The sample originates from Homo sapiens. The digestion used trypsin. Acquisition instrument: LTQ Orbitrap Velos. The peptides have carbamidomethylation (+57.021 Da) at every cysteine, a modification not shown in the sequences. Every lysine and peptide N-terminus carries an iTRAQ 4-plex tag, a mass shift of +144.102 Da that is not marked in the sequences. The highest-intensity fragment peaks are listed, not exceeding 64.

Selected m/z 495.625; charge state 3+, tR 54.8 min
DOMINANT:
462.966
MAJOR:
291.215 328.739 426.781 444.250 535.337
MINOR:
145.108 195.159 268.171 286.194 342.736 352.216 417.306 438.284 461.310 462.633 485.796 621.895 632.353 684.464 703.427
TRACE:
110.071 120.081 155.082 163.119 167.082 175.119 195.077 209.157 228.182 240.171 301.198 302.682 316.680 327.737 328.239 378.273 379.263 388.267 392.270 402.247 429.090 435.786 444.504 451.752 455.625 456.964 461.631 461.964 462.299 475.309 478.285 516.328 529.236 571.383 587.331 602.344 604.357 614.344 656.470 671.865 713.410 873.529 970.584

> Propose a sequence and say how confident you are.
KPGIVS[+79.9663]PFK
Probability: 99%

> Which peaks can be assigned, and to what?
* 291.215 = y1
* 438.284 = y2
* 535.337 = y3
* 268.171 = y3^2
* 417.306 = b1
* 209.157 = b1^2
* 571.383 = b3
* 286.194 = b3^2
* 684.464 = b4
* 342.736 = b4^2
* 392.270 = b5^2
* 604.357 = y4-H3PO4
* 302.682 = y4-H3PO4^2
* 703.427 = y5-H3PO4
* 352.216 = y5-H3PO4^2
* 873.529 = y7-H3PO4
* 970.584 = y8-H3PO4
* 485.796 = y8-H3PO4^2
* 426.781 = b6-H3PO4^2
* 475.309 = b7-H3PO4^2
* 656.470 = a4
* 462.966 = parent-H3PO4^3
* 155.082 = internal PG
* 120.081 = immonium F
* 145.108 = cleaved tag

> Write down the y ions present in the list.
y1, y2 and y3.

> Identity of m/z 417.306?
Ion: b1. m/z: 417.306. Corresponds to the first residue (K), charge 1+.

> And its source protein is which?
Cerebral cavernous malformations 2 protein (CCM2, Q9BSQ5), residues 10 to 18.

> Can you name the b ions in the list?
b1, b3, b4 and b5.